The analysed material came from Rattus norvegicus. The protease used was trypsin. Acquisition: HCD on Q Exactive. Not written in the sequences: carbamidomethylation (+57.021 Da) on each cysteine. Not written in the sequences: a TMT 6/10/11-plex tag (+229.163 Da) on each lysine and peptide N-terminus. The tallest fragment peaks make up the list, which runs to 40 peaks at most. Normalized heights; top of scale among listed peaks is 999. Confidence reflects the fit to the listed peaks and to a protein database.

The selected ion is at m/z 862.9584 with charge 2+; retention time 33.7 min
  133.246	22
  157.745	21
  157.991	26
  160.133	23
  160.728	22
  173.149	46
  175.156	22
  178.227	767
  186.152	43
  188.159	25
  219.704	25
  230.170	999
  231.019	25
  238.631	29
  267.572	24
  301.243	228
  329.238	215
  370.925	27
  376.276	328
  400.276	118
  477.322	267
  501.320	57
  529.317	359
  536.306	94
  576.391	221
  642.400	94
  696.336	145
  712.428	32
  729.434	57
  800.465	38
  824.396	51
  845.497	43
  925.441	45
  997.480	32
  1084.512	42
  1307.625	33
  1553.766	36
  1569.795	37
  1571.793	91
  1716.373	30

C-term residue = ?
Lysine [K].

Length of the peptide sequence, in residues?
11 residues.

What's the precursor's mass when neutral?
(m/z − 1.00728) × 2 = 1723.902 Da.

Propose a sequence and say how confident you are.
VAELSATQCCK
Posterior probability: 99%
Close rivals: none close

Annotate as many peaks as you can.
whole tag = 230.17, a1 = 301.24, b1 = 329.24, y1 = 376.28, b2 = 400.28, a3 = 501.32, b3 = 529.32, y2 = 536.31, b4 = 642.40, y3 = 696.34, b5 = 729.43, b6 = 800.47, y4 = 824.40, y5 = 925.44, y9-H2O = 1307.63

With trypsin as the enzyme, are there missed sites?
It has none.

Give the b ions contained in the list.
b1, b2, b3, b4, b5 and b6.

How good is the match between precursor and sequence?
By calculation the m/z is 862.9574, which means an error of +1.1 ppm.